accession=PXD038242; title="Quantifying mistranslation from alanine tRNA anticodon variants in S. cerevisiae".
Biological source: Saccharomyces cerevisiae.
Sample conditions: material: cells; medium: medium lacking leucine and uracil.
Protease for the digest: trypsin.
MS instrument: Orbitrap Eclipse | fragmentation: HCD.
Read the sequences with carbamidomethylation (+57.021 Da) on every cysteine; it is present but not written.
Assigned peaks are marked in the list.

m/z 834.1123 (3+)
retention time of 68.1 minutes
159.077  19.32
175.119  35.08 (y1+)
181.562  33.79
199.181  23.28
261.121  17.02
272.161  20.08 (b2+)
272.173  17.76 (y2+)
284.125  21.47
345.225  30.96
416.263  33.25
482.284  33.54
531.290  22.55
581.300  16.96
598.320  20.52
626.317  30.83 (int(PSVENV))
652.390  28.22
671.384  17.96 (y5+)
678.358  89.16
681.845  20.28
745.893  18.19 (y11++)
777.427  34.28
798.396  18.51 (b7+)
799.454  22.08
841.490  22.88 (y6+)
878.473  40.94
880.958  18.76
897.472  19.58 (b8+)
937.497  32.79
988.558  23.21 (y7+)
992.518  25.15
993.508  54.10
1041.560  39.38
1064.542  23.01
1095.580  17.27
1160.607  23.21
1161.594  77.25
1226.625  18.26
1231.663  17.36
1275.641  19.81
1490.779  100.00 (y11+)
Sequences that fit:
#1 TK(+42.01)PSVENVIPYNQFK(+42.01)K(+42.01)TQPR 40%
Neutral mass: 2499.315 Da